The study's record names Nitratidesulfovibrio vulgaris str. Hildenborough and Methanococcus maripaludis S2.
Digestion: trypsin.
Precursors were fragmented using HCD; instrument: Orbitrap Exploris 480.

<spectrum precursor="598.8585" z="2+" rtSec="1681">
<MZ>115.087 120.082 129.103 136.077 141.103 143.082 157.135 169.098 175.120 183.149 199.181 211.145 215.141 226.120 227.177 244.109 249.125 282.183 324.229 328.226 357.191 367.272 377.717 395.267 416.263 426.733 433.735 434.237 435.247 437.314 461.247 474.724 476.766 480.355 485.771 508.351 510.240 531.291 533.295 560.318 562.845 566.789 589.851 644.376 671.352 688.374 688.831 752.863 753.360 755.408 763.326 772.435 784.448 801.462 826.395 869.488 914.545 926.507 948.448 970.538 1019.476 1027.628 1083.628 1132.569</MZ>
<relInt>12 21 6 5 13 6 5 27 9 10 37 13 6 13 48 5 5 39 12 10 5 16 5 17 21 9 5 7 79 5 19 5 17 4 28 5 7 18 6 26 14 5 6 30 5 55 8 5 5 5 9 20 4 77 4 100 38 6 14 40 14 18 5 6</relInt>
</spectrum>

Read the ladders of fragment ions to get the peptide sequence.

Precursor (2+) at m/z 598.8585: neutral mass 1195.702 Da.

Starting from water plus a proton (19.018), the y series reads from the C-terminus:
y1 175.120: +156.102 = R
y? 416.263: +241.143 = tentatively L/I + Q, order unknown
y? 531.291: +115.028 = D
y? 644.376: +113.085 = L/I
y? 772.435: +128.059 = Q
y? 869.488: +97.053 = P
y? 970.538: +101.050 = T
y? 1083.628: +113.090 = L/I
MH+ - last y ion: 113.08 = L/I

b series, reading in from the N-terminus, initial value a proton (1.007):
b2 227.177: +226.170 = possibly L/I + L/I
b3 328.226: +101.049 = T

That gives LLTPQLD(241.143 Da)R; these steps do not settle the rest. L = Leu or Ile.

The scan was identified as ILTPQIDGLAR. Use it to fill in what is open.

- GLA: calculated 241.143, observed 241.143
Total: 1195.692 Da calculated, 1195.702 Da from the precursor.

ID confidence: 0.99
Fragment matches:
* 175.12 = y1
* 199.18 = a2
* 215.14 = int. LT
* 226.12 = int. PQ
* 227.18 = b2
* 328.23 = b3
* 377.72 = y7-H2O 2+
* 416.26 = y4
* 426.73 = y8-NH3 2+
* 435.25 = y8 2+
* 476.77 = y9-H2O 2+
* 485.77 = y9 2+
* 531.29 = y5
* 589.85 = p-H2O 2+
* 644.38 = y6
* 755.41 = y7-NH3
* 772.44 = y7
* 869.49 = y8
* 970.54 = y9
* 1083.63 = y10
Likely co-fragmented peptide: APLILQVSAGAR, charge 2, m/z 598.36; its peaks: b2 169.10, b3 282.18, b4 395.27, y5 461.25, b5 508.35, y6 560.32, y7 688.37, y8 801.46, y9 914.55, y10 1027.63